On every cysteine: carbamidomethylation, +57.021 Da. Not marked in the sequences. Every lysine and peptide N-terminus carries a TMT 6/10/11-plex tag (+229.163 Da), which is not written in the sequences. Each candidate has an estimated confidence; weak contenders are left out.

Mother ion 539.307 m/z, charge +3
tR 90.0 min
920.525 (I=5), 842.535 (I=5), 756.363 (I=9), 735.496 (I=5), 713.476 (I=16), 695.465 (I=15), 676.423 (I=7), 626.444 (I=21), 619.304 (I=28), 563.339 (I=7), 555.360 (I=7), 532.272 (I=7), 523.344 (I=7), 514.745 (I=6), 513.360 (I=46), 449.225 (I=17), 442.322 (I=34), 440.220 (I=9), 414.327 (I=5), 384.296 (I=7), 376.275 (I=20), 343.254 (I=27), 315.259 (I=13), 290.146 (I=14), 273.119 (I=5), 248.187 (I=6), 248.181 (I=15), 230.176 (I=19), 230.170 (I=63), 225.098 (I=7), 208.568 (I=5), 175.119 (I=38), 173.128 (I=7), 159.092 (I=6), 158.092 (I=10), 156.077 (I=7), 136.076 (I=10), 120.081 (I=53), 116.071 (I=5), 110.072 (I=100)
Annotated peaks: 175.12: y1 +R, 290.15: y2 +D, 532.27: y4 +LE, 619.30: y5 +S, 756.36: y6 +H, 343.25: b1 +L, 442.32: b2 +V, 513.36: b3 +A, 626.44: b4 +L, 713.48: b5 +S, 158.09: y1-NH3, 273.12: y2-NH3, 695.47: b5-H2O, 842.54: b6-H2O, 315.26: a1, 414.33: a2, 225.10: int HS, 110.07: immonium H, 120.08: immonium F, 230.17: intact tag
Assignment: LVALSFHSLEDR
Reliability: 0.99
Modified residues: only the fixed ones | Calculated mass: 1614.8932 Da | Matched intensity: 74% | Bonds covered: 10 of 11 | Protein: 12S rRNA N(4)-cytidine methyltransferase METTL15 (METTL15, A6NJ78) | Organism: Homo sapiens | Observed mass: 1614.899 Da

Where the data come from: Origin (species): Homo sapiens. Sample details: run type: fraction series; material: cells; fraction: 8. The protein sample was treated with trypsin for digestion. Instrument = Q Exactive HF; fragmentation = HCD.